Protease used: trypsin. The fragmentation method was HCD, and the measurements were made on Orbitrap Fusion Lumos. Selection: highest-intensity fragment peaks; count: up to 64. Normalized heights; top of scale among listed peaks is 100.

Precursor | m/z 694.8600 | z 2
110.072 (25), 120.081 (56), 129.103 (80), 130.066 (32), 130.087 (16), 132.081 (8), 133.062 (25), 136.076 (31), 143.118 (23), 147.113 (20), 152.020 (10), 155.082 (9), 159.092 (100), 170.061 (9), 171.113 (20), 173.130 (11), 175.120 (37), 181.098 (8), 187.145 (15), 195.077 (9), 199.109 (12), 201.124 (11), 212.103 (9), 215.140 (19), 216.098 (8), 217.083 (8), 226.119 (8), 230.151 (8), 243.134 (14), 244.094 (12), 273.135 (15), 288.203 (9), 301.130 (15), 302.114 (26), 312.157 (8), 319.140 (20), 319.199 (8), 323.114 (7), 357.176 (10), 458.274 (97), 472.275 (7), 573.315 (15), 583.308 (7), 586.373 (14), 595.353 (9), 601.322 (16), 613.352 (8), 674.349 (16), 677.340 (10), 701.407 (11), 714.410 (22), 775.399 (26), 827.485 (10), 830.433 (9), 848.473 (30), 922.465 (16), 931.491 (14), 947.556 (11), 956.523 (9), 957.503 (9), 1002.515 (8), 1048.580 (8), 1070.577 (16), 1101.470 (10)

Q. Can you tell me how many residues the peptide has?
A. The peptide is 11 residues long.

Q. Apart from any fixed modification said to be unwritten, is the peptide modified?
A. None.

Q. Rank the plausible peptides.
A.
1. LTKEEILENWN [very high, 99%]

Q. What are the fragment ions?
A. 133.06 y1, 159.09 imm(W), 187.15 a2, 215.14 b2, 301.13 y2-H2O, 302.11 y2-NH3, 319.14 y2, 357.18 int. LEN, 472.28 b4, 583.31 b5-H2O, 601.32 b5, 714.41 b6, 827.49 b7, 956.52 b8, 1070.58 b9